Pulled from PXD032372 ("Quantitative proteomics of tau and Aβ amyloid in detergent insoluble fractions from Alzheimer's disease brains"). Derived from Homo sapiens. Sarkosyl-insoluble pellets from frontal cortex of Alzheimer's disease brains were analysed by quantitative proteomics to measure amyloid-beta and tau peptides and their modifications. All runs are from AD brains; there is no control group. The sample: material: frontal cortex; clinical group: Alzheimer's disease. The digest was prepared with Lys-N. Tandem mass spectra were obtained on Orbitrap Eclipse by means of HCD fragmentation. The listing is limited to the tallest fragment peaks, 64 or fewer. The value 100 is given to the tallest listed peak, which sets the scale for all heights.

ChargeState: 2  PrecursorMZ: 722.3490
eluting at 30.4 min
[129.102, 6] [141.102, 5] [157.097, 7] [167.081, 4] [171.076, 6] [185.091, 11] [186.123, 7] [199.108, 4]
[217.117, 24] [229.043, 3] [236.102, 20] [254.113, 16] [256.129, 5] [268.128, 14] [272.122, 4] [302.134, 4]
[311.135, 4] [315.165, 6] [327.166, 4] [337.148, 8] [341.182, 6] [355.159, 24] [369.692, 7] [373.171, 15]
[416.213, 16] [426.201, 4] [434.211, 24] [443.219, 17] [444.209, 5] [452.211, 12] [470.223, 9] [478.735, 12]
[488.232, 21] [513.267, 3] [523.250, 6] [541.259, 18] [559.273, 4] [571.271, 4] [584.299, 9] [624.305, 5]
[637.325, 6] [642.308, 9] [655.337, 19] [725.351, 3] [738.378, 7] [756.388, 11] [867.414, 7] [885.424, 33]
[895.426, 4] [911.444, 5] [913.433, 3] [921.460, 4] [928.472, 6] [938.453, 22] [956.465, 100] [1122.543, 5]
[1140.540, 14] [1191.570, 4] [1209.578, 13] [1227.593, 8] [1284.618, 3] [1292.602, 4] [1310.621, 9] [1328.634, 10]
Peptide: K(+57.02)ETPAATEAPSSTP (weak, 50%); KE(+57.02)TPAATEAPSSTP (very weak, 30%); (+57.02)-KETPAATEAPSSTP (very weak, 10%)
Too few site-determining ions to place the modification firmly.
From protein: Brain acid soluble protein 1 (BASP1, P80723)
Assignments (best match): [(157.097, "PS-CO internal"), (167.081, "PS-H2O internal"), (185.091, "PS internal"), (199.108, "y2-H2O"), (217.117, "y2"), (254.113, "PSS-H2O internal"), (256.129, "APS internal"), (272.122, "PSS internal"), (302.134, "ATE internal"), (315.165, "b2"), (341.182, "TPAA internal"), (369.692, "b7-H2O 2+"), (373.171, "y4-H2O"), (416.213, "b3"), (434.211, "b8-H2O 2+"), (443.219, "b8 2+"), (470.223, "y5-H2O"), (478.735, "b9 2+"), (488.232, "y5"), (513.267, "b4"), (541.259, "y6-H2O"), (559.273, "y6"), (584.299, "b5"), (637.325, "b6-H2O"), (655.337, "b6"), (738.378, "b7-H2O"), (756.388, "b7"), (867.414, "b8-H2O"), (885.424, "b8"), (913.433, "y10-H2O"), (928.472, "a9"), (938.453, "b9-H2O"), (956.465, "b9"), (1122.543, "b11-H2O"), (1140.540, "b11"), (1209.578, "b12-H2O"), (1227.593, "b12"), (1310.621, "b13-H2O"), (1328.634, "b13")]